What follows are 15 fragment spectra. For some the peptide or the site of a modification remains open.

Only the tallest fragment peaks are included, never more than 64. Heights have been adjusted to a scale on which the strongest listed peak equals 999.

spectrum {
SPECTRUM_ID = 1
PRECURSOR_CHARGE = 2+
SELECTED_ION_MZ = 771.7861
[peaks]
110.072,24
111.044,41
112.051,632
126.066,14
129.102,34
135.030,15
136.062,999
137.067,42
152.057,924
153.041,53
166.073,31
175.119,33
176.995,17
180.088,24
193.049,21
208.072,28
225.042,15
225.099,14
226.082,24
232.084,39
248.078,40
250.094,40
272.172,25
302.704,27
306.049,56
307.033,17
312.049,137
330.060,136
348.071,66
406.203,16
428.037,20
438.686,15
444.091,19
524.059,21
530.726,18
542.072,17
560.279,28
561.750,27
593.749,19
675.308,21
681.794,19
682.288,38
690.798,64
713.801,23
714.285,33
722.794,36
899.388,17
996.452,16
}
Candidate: SGNGS[+79.9663]PSHDM[+15.9949]ASSGR
Reliability: probable, 85%
Monoisotopic mass: 1541.5566 Da
Explained intensity: 6%
Labelled peaks: 110.072 [H immonium], 175.119 [y(1)], 406.203 [y(4)], 438.686 [y(8)^2], 530.726 [y(10)^2], 560.279 [y(6)-CH4SO], 593.749 [y(12)-H3PO4^2], 675.308 [y(7)-CH4SO], 722.794 [precursor-H3PO4^2], 996.452 [y(10)-CH4SO]

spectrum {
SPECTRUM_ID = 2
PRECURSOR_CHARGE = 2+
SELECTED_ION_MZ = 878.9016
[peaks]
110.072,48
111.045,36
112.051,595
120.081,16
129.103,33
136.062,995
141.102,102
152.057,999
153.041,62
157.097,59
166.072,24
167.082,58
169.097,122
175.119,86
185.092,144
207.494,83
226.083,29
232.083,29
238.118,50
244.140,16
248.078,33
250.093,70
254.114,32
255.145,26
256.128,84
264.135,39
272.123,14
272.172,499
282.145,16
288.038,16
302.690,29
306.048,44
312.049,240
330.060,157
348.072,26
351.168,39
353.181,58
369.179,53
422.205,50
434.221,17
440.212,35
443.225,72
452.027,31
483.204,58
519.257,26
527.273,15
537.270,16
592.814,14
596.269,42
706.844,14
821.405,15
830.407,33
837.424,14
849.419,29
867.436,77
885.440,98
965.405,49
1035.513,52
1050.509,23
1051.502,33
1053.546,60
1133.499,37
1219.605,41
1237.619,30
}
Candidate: APSPSPSPAPPSGSST[+79.9663]PR
Reliability: uncertain, 60%
Next best: APSPSPSPAPPSGS[+79.9663]STPR, outside chance, 15%; APSPSPSPAPPS[+79.9663]GSSTPR, outside chance, 10%; APSPSPSPAPPSGSS[+79.9663]TPR, outside chance, 5%
Labelled peaks (first sequence): 141.102 [a(2)], 169.097 [b(2)], 175.119 [y(1)], 238.118 [b(3)-H2O], 254.114 [int SPS-H2O], 255.145 [y(2)-NH3], 256.128 [b(3)], 264.135 [int PSP-H2O], 272.123 [int SPS], 272.172 [y(2)], 282.145 [int PSP], 353.181 [b(4)], 369.179 [int PSPS], 422.205 [b(5)-H2O], 434.221 [y(9)-H3PO4^2], 440.212 [b(5)], 483.204 [y(9)^2], 519.257 [b(6)-H2O], 537.270 [b(6)], 867.436 [y(9)-H3PO4], 965.405 [y(9)], 1035.513 [y(11)-H3PO4], 1133.499 [y(11)], 1219.605 [y(13)-H3PO4]

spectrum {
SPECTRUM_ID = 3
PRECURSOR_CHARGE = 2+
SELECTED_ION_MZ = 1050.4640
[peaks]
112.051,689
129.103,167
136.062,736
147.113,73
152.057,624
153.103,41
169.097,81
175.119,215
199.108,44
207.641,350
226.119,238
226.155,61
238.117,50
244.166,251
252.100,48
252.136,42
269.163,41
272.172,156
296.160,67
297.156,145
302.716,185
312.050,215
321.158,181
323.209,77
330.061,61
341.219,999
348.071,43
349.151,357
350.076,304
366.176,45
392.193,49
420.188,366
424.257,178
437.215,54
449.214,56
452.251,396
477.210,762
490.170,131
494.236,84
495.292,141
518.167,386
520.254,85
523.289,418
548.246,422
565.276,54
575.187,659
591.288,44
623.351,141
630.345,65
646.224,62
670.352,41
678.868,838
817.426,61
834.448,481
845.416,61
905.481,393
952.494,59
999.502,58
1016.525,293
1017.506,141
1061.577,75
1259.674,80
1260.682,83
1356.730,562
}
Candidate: [+42.0106]-S[+79.9663]AS[+79.9663]PAGAPPTGVAPNGPQPPK
Reliability: secure, 99%
Monoisotopic mass: 2098.9126 Da
Explained intensity: 52%
Labelled peaks: 129.103 [y(1)-H2O], 147.113 [y(1)], 169.097 [int PA], 199.108 [int PT], 226.119 [int PQ], 226.155 [y(2)-H2O], 244.166 [y(2)], 296.160 [int PPT], 297.156 [int PAGA], 323.209 [y(3)-H2O], 341.219 [y(3)], 350.076 [b(3)-H3PO4], 366.176 [int PNGP], 452.251 [y(4)-NH3], 494.236 [int PNGPQ], 518.167 [b(5)-H3PO4], 523.289 [int PPTGVA], 575.187 [b(6)-H3PO4], 591.288 [int PNGPQP], 623.351 [y(6)], 630.345 [y(13)^2], 646.224 [b(7)-H3PO4], 670.352 [y(14)-NH3^2], 678.868 [y(14)^2], 817.426 [y(8)-NH3], 834.448 [y(8)], 905.481 [y(9)], 1061.577 [y(11)], 1259.674 [y(13)], 1260.682 [y(13) 13C], 1356.730 [y(14)]

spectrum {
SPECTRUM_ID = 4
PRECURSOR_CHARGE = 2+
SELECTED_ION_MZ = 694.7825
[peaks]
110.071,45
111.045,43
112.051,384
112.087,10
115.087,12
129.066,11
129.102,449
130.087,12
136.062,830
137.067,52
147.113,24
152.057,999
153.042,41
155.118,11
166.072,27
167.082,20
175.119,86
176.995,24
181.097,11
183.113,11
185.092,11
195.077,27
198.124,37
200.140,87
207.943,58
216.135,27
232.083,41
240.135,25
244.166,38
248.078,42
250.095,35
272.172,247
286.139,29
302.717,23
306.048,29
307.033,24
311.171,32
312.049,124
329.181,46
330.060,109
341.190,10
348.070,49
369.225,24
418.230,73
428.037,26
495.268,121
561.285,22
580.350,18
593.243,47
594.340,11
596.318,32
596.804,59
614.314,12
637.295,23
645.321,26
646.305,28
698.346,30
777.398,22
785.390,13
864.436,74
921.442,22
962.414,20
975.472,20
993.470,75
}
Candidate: AKES[+79.9663]GGSVPGS[+79.9663]PR
Reliability: favoured, 75%
Next best: AKESGGS[+79.9663]VPGS[+79.9663]PR, outside chance, 15%
Labelled peaks (first sequence): 112.087 [R-NH3 immonium], 175.119 [y(1)], 183.113 [b(2)-NH3], 200.140 [b(2)], 272.172 [y(2)], 311.171 [b(3)-H2O], 329.181 [b(3)], 341.190 [y(3)-H3PO4], 495.268 [y(5)-H3PO4], 593.243 [y(5)], 594.340 [y(6)-H3PO4], 698.346 [b(8)-H3PO4], 962.414 [y(10)-H3PO4]

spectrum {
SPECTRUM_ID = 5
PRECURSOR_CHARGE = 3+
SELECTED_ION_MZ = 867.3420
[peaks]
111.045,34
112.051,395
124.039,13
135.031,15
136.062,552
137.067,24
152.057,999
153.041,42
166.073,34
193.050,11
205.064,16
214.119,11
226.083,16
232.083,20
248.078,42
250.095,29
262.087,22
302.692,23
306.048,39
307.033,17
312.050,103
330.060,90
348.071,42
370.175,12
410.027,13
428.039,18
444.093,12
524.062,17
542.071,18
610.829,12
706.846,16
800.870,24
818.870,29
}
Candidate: not identified

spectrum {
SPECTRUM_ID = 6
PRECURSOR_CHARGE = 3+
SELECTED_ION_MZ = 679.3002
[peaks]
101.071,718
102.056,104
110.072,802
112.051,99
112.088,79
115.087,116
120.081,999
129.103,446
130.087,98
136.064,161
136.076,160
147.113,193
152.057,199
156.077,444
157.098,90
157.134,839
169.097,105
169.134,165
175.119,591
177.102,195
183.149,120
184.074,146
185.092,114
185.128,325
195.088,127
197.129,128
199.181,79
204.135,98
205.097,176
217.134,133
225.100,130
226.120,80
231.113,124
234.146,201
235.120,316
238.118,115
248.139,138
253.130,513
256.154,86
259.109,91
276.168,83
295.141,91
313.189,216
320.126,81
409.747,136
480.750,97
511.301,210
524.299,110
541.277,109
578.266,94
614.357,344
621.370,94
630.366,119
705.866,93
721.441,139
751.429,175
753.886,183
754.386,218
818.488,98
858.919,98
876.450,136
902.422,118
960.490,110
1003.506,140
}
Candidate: none found

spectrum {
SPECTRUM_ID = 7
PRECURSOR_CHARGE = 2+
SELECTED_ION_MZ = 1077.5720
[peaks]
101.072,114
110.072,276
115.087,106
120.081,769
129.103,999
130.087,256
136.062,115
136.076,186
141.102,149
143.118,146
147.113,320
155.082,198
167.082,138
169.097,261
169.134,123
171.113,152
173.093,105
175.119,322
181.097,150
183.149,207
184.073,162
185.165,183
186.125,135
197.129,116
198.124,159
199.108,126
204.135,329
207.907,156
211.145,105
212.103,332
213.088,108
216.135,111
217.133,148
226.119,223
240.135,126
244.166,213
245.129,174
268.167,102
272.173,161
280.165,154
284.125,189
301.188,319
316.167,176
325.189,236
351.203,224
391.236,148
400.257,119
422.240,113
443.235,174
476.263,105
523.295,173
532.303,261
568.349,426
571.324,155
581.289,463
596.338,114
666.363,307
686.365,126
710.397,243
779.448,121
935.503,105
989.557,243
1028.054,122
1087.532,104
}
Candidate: KPGEGMGAVTSRIYKDIGFK
Reliability: uncertain, 45%
Labelled peaks: 120.081 [F immonium], 129.103 [y(1)-H2O], 130.087 [y(1)-NH3], 136.076 [Y immonium], 147.113 [y(1)], 351.203 [y(3)]

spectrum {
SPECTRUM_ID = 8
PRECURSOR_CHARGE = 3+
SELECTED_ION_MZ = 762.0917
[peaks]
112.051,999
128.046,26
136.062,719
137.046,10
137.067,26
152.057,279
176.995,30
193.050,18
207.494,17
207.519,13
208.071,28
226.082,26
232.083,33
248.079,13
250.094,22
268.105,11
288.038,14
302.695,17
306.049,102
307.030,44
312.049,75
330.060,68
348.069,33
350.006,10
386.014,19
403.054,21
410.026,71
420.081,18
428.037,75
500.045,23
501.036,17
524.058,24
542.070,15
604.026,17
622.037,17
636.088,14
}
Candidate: unassigned

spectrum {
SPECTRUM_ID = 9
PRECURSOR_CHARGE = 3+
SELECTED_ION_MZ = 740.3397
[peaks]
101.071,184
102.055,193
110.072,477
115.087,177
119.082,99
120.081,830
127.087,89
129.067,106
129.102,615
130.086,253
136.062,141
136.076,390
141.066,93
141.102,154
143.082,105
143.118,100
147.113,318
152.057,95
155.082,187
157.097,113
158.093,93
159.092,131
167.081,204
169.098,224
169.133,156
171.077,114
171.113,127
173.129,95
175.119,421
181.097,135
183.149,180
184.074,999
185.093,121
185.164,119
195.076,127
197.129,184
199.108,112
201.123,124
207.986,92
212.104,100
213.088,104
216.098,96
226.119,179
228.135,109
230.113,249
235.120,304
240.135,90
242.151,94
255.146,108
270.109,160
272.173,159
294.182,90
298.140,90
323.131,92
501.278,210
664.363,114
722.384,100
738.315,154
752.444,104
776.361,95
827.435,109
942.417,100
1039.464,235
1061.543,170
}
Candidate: no reliable match

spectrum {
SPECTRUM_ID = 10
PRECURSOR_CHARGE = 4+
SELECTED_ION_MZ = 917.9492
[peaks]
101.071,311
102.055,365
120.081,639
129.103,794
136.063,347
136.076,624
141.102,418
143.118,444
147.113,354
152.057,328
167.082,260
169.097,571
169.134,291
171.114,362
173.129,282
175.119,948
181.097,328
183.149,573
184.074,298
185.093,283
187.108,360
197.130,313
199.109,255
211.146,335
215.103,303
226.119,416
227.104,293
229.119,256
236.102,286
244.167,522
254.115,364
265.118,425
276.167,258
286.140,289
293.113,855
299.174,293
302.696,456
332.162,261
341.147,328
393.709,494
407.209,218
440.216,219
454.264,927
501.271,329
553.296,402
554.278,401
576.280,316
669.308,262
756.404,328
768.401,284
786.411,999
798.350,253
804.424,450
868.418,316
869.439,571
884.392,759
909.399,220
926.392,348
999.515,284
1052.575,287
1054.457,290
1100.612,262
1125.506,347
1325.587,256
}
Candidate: unknown

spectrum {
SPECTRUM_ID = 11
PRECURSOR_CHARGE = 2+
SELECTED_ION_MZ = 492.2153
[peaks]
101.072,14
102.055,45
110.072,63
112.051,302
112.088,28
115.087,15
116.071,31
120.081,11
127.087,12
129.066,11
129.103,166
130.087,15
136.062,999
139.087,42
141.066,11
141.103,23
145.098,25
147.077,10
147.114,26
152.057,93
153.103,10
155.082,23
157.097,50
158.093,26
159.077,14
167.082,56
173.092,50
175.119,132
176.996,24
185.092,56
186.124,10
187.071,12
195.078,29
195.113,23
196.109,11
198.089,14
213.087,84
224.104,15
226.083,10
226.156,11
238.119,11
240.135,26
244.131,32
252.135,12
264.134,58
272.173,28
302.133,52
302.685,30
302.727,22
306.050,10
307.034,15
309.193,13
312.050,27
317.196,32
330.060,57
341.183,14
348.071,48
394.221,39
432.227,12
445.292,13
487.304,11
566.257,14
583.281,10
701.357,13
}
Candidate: unknown

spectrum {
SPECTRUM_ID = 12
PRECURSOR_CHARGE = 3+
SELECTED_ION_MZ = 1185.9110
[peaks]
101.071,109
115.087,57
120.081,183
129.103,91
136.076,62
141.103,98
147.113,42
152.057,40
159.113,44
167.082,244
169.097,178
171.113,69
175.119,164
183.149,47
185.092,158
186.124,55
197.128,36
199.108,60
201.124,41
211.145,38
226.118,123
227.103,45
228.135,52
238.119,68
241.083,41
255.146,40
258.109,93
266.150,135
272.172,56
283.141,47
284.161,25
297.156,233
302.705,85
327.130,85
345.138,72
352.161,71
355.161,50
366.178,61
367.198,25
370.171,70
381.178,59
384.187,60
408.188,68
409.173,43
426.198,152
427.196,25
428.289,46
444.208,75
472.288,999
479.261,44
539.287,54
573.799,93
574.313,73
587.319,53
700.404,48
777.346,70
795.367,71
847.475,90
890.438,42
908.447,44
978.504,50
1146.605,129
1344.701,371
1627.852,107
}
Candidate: unknown

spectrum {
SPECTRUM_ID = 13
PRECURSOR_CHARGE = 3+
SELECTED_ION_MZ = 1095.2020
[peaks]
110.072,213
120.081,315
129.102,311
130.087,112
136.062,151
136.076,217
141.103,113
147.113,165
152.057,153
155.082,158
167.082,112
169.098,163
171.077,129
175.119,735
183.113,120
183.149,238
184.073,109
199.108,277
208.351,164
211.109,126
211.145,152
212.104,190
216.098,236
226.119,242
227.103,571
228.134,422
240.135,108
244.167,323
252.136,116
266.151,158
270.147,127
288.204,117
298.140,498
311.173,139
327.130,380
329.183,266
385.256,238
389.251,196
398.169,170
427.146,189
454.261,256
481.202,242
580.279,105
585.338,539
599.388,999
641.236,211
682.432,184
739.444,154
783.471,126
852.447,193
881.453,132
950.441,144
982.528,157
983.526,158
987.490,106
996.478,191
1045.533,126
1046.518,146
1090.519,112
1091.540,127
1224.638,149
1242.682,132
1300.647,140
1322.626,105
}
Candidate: none found

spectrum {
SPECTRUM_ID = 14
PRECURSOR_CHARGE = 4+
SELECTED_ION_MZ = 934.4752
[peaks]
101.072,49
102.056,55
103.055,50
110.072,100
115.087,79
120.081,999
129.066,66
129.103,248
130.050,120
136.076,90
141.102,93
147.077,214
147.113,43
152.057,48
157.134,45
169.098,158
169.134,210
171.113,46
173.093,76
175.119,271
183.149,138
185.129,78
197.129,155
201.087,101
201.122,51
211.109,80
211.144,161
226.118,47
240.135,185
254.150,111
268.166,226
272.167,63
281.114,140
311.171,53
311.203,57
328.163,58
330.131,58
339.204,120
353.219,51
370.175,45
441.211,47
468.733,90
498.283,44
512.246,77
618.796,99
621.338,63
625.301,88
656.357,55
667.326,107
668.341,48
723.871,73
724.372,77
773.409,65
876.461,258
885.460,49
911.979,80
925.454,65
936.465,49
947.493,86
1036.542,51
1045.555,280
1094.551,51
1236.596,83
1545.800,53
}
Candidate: unknown

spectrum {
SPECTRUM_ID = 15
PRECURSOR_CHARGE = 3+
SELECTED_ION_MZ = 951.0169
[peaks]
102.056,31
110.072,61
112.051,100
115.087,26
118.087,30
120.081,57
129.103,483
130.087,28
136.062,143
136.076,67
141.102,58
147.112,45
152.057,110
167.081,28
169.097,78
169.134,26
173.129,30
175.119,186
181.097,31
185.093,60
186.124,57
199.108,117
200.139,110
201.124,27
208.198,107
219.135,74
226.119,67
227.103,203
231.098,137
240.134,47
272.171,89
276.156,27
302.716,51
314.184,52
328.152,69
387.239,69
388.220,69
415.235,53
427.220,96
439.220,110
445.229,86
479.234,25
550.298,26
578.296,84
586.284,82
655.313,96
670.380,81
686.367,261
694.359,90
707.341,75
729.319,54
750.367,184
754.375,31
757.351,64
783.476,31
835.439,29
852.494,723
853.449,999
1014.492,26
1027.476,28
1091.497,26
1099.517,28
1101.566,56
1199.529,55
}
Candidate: no peptide assigned

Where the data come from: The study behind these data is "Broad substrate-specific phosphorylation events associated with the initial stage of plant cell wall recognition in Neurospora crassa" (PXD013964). Organism of origin: Neurospora crassa. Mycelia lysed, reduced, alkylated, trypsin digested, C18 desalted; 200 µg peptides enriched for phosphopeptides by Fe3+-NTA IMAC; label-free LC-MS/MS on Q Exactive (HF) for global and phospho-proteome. Digestion of the proteins employed trypsin.